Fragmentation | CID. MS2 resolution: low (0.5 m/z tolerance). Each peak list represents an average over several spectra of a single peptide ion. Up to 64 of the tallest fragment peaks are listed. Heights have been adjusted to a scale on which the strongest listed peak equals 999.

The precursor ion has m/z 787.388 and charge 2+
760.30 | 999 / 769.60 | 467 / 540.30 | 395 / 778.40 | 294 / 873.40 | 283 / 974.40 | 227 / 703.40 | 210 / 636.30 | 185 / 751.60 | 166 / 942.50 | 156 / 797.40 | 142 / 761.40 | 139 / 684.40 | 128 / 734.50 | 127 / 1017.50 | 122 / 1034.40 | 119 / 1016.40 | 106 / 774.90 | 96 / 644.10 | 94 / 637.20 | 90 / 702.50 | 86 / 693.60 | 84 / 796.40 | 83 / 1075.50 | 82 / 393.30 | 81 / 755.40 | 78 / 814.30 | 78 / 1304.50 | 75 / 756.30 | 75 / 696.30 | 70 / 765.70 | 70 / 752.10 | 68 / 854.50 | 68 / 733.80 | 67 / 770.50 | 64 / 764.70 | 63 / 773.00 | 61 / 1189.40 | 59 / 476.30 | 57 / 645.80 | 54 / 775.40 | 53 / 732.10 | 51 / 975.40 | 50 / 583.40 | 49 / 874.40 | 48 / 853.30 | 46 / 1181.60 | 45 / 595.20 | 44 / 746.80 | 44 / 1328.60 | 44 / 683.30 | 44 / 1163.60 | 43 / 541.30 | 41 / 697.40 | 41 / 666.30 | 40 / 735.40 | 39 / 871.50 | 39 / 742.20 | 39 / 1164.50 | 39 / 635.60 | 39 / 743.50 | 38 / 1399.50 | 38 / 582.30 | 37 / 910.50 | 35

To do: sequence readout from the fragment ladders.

The precursor, m/z 787.388 with charge state 2+, has neutral mass 1572.761 Da.

Beginning at water plus a proton (19.018), read the y ions from the C-terminus:
y ion 393.30: +374.28 = unidentified residues
y ion 540.30: +147.00 = F
y ion 703.40: +163.10 = Y
y ion 760.30: +56.90 = G
y ion 873.40: +113.10 = L/I
y ion 974.40: +101.00 = T
y ion 1075.50: +101.10 = T
y ion 1189.40: +113.90 = N
y ion 1304.50: +115.10 = D
Delta (MH+ - last y): 269.27 = a gap (could be L/I + R, in either order)

Beginning at a proton (1.007), read the b ions from the N-terminus:
b ion 814.30: +813.29 = unidentified residues
b ion 871.50: +57.20 = G
b ion 1034.40: +162.90 = Y
b ion 1181.60: +147.20 = F
b ion 1328.60: +147.00 = possibly F, or M(+15.99)
b ion 1399.50: +70.90 = A
Going from the last b ion to the whole peptide (MH+ minus water): 156.26 = R

Sequence with mass gaps: (269.27 Da)DNTTLGYF(147.00 Da)AR. Read L as L or I.

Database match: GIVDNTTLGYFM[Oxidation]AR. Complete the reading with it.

269.27 = GIV (calculated 269.174)
147.00 = M[Oxidation] (calculated 147.035)
Peptide mass: 1572.761 Da (calculated).

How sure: confident, 99%
Ions assigned: 393.30: y3, 540.30: y4, 541.30: y4 iso1, 582.30: b6-H2O, 583.40: b6-NH3, 683.30: b7-H2O, 684.40: b7-NH3, 702.50: y12^2, 703.40: y5, 760.30: y6, 761.40: y6 iso1, 778.40: parent-H2O^2, 796.40: b8-H2O, 797.40: b8-NH3, 814.30: b8, 853.30: b9-H2O, 854.50: b9-NH3, 871.50: b9, 873.40: y7, 874.40: y7 iso1, 974.40: y8, 975.40: y8 iso1, 1016.40: b10-H2O, 1017.50: b10-NH3, 1034.40: b10, 1075.50: y9, 1163.60: b11-H2O, 1181.60: b11, 1189.40: y10, 1304.50: y11, 1328.60: b12, 1399.50: b13